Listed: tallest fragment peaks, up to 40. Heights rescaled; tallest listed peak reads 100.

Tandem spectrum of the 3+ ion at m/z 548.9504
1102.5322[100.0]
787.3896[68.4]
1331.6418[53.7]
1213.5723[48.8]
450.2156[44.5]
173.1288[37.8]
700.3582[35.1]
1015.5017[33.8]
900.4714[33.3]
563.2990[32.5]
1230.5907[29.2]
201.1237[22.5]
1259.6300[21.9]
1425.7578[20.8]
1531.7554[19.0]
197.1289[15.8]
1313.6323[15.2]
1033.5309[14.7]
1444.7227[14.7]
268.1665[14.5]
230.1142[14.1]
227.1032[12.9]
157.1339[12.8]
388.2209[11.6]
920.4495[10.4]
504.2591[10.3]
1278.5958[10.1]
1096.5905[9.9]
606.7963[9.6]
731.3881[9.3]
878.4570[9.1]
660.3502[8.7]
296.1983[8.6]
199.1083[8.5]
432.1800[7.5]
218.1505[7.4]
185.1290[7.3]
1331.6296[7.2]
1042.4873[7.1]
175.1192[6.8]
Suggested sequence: LSLTQSDISHIGSMR (prob. 99%)
Modifications: none; Chemical formula: C68H117N21O24S; Calculated mass: 1643.8301 Da; Residues the ladder does not order: G12-M14
Fragment ions:
173.1288,a(2)
175.1192,y(1)
201.1237,b(2)
230.1142,internal TQ
296.1983,b(3)-H2O
450.2156,y(4)
563.2990,y(5)
606.7963,y(11)-H2O++
700.3582,y(6)
787.3896,y(7)
900.4714,y(8)
1015.5017,y(9)
1102.5322,y(10)
1213.5723,y(11)-NH3
1230.5907,y(11)
1313.6323,y(12)-H2O
1331.6418,y(12)
1444.7227,y(13)
1531.7554,y(14)

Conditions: The sample analysed here came from Mus musculus. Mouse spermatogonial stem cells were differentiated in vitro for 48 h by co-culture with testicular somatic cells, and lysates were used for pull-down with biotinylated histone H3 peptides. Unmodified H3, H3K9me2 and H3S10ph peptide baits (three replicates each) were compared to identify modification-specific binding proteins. Peptides were produced with trypsin as the protease. MS used: Orbitrap Fusion Lumos. Fragment peaks have been charge-reduced to 1+ wherever their charge could be determined.